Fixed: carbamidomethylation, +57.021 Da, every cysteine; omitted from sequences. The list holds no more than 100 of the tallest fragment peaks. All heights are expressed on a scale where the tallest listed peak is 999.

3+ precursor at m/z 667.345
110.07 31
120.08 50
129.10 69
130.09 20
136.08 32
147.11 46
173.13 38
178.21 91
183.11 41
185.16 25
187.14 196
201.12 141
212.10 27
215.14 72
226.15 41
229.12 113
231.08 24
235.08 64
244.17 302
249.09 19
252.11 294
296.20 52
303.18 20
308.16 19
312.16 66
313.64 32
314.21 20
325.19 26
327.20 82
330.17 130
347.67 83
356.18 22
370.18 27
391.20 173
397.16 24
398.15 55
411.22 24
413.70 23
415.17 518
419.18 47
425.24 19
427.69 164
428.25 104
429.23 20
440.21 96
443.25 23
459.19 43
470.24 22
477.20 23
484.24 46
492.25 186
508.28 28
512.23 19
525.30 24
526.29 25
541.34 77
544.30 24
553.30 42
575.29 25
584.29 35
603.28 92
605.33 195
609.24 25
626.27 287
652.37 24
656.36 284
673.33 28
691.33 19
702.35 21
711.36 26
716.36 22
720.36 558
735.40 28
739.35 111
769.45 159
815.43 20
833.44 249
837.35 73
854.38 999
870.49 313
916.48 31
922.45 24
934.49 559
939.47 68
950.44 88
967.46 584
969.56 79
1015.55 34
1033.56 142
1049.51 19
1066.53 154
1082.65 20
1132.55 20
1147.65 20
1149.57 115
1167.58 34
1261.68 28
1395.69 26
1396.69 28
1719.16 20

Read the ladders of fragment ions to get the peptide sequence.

For precursor m/z 667.345 and charge 3+: neutral mass 1999.013 Da.

Start at 19.018 (water plus a proton) and follow the y series from the C-terminus:
y1 147.11: +128.09 = K
y2 244.17: +97.06 = P
y3 391.20: +147.03 = M(+15.99)
y4 492.25: +101.05 = T
y5 605.33: +113.08 = L/I
y6 720.36: +115.03 = D
y7 833.44: +113.08 = L/I
y8 934.49: +101.05 = T
y9 1033.56: +99.07 = V
y11 1261.68: +228.12 = a gap consistent with D + L/I, or E + V
Taking the last y ion from MH+ leaves 738.34 = an open gap

The b series goes from the N-terminus, and its starting value is a proton (1.007):
b2 252.11: +251.10 = a gap consistent with H + N
b3 415.17: +163.06 = Y
b4 512.23: +97.06 = P
b5 626.27: +114.04 = N
b6 739.35: +113.08 = L/I
b7 854.38: +115.03 = D
b8 967.46: +113.08 = L/I
b9 1066.53: +99.07 = V
b10 1167.58: +101.05 = T
b12 1395.69: +228.11 = a gap consistent with D + L/I, or E + V, or M + P

That gives <251.10>YPNLDLVTLDLTM[Oxidation]PK; these steps do not settle the rest. Leu and Ile weigh the same, so both are written L.

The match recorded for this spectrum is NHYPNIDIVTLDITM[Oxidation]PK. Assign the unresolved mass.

251.10 = NH (calculated 251.102)
Total: 1999.008 Da calculated, 1999.013 Da from the precursor.

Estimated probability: 0.99
Peaks accounted for: 147.11 [y1] | 244.17 [y2] | 391.20 [y3] | 492.25 [y4] | 605.33 [y5] | 720.36 [y6] | 833.44 [y7] | 934.49 [y8] | 1033.56 [y9] | 1261.68 [y11] | 252.11 [b2] | 415.17 [b3] | 512.23 [b4] | 626.27 [b5] | 313.64 [b5^2+] | 739.35 [b6] | 370.18 [b6^2+] | 854.38 [b7] | 427.69 [b7^2+] | 967.46 [b8] | 484.24 [b8^2+] | 1066.53 [b9] | 1167.58 [b10] | 584.29 [b10^2+] | 1395.69 [b12] | 129.10 [y1-H2O] | 130.09 [y1-NH3] | 226.15 [y2-H2O] | 327.20 [y3-CH4SO] | 428.25 [y4-CH4SO] | 541.34 [y5-CH4SO] | 656.36 [y6-CH4SO] | 702.35 [y6-H2O] | 769.45 [y7-CH4SO] | 815.43 [y7-H2O] | 870.49 [y8-CH4SO] | 916.48 [y8-H2O] | 969.56 [y9-CH4SO] | 1015.55 [y9-H2O] | 508.28 [y9-H2O^2+] | 1082.65 [y10-CH4SO] | 235.08 [b2-NH3] | 397.16 [b3-H2O] | 398.15 [b3-NH3] | 609.24 [b5-NH3] | 837.35 [b7-NH3] | 419.18 [b7-NH3^2+] | 950.44 [b8-NH3] | 1049.51 [b9-NH3] | 1149.57 [b10-H2O] | 575.29 [b10-H2O^2+] | 711.36 [a6] | 939.47 [a8] | 173.13 [internal-VT-CO] | 183.11 [internal-VT-H2O] | 187.14 [internal-TL-CO] | 201.12 [internal-VT] | 212.10 [internal-PN] | 215.14 [internal-TL] | 229.12 [internal-ID] | 231.08 [internal-TM[Oxidation]-H2O] | 249.09 [internal-TM[Oxidation]] | 296.20 [internal-IVT-H2O] | 312.16 [internal-TLD-H2O] | 314.21 [internal-IVT] | 325.19 [internal-PNI] | 330.17 [internal-TLD] | 429.23 [internal-DIVT] | 440.21 [internal-PNID] | 443.25 [internal-TLDI] | 477.20 [internal-DITM[Oxidation]] | 553.30 [internal-PNIDI] | 652.37 [internal-PNIDIV] | 110.07 [immonium H] | 136.08 [immonium Y] | 1396.69 [b12 13C]